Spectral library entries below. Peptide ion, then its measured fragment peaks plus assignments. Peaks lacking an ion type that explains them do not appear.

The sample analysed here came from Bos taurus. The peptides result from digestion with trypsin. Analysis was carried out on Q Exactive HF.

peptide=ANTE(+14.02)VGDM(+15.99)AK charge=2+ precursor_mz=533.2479
880.402   21 <y8>
779.357   24 <y7>
715.359   12 <y7-CH4SO>
636.301   100 <y6>
572.304   35 <y6-CH4SO>
537.233   76 <y5>
524.732   24 <prec-NH3++>
488.723   13 <y9-H2O++>
480.207   9 <y4>
473.234   31 <y5-CH4SO>
431.700   12 <y8-H2O++>
412.181   11 <b4-H2O>
365.184   14 <y3>
287.135   25 <b3>
218.150   9 <y2>
186.087   51 <b2>
169.061   25 <b2-NH3>
158.092   13 <a2>
147.113   15 <y1>
129.102   14 <y1-H2O>
84.081   8 <K-NH3 immonium>
74.061   11 <T immonium>
Estimated confidence: 90%

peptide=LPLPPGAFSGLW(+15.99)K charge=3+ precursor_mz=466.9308
646.391   14 <b7>
606.324   31 <y5>
575.348   11 <b6>
519.290   11 <y4>
365.220   8 <internal LPPG>
349.188   11 <y2>
331.176   18 <y2-H2O>
323.169   10 <internal PPGA>
235.107   50 <internal FS>
211.145   9 <b2>
159.091   9 <W immonium>
147.113   19 <y1>
129.102   19 <y1-H2O>
120.081   100 <F immonium>
Estimated confidence: 90%

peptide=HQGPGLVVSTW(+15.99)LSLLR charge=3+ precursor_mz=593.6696
991.560   72 <y8>
904.510   30 <y7>
803.481   26 <y6>
788.450   36 <b8>
785.467   63 <y6-H2O>
689.371   96 <b7>
601.397   29 <y5>
590.299   100 <b6>
488.319   50 <y4>
393.237   64 <y6-H2O++>
175.119   74 <y1>
159.092   33 <W immonium>
Estimated confidence: 90%